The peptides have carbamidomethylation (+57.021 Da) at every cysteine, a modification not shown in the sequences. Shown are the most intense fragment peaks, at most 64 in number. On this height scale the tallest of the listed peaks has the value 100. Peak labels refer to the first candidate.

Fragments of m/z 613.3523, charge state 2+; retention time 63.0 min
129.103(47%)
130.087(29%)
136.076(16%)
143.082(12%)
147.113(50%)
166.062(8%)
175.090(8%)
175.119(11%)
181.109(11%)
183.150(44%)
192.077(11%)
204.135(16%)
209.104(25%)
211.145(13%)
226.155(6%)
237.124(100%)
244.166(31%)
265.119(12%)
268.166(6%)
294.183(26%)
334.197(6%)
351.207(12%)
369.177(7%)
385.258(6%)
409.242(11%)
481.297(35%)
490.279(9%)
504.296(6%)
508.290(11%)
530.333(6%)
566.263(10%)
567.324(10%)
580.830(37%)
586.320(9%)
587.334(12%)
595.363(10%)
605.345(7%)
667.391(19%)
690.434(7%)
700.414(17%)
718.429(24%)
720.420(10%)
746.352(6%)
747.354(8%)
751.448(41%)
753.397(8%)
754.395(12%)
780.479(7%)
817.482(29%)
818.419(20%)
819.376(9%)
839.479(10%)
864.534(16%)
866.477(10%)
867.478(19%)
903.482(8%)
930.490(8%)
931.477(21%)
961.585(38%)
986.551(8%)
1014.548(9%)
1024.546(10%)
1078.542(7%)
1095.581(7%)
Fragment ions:
m/z 147.113: y1
m/z 244.166: y2
m/z 595.363: y5
m/z 751.448: y7
m/z 864.534: y8
m/z 961.585: y9
m/z 481.297: y9^2
m/z 265.119: b2
m/z 129.103: y1-H2O
m/z 130.087: y1-NH3
m/z 226.155: y2-H2O
m/z 237.124: a2
m/z 268.166: PIG internal
m/z 504.296: PIGVH internal
m/z 605.345: PIGVHT internal
m/z 136.076: imm. Y
Candidate: TYPIGVHTLPK
Match probability: 99%
Chemical formula: C58H92N14O15
Calculated monoisotopic mass: 1224.6867 Da
Mass error: +2.8 ppm
Intensity explained: 42%
Cleavages seen: 6 of 10
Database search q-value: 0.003
Protein match: Adenosylhomocysteinase (100101173, Q1HPU7)
Stretches of unproven order: T1-Y2, G5-V6, H7-L9

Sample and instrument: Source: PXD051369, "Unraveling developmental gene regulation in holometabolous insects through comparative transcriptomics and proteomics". The sample was taken from Bombyx mori. Conditions of this sample: material: whole animal; time: pupa, day 3 post-pupation; stage: pupa. Digestion enzyme: trypsin. The instrument was Orbitrap Exploris 480, and the fragmentation method was HCD.